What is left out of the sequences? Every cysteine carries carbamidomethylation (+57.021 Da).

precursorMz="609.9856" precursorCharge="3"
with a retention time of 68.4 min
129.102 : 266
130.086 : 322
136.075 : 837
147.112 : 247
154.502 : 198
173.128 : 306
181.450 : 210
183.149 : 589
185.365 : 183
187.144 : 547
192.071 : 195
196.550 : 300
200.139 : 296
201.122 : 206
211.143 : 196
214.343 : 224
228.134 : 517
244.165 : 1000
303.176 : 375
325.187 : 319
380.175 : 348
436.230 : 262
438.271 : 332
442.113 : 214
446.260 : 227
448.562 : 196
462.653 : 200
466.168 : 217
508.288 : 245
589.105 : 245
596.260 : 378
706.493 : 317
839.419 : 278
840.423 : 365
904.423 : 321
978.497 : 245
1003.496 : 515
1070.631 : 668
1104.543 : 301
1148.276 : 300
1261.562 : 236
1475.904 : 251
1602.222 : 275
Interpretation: LPINISSTYCGAHAVPK [good]
PTMs: only the fixed ones
Formula: C81H130N22O24S
Calculated monoisotopic mass: 1826.9349 Da
Share of listed intensity explained: 33%
Bond coverage: 5 of 16
Neutral mass: 1826.935 Da
Annotated peaks: [(129.102, "y(1)-H2O"), (130.086, "y(1)-NH3"), (136.075, "imm Y"), (147.112, "y(1)"), (183.149, "a(2)"), (211.143, "b(2)"), (244.165, "y(2)"), (303.176, "y(6)-NH3²⁺"), (325.187, "int PIN"), (438.271, "b(4)"), (839.419, "y(8)")]
Likely co-fragmented peptide: ITVDEVDLEGK (2+), giving y(4) 446.260, y(8) 904.423, y(9) 1003.496, y(10) 1104.543

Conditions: The sample was taken from Sparus aurata. Conditions of this sample: material: liver; trial: net handling; time: 45 days. Protease used: trypsin. Instrument of acquisition: Q Exactive.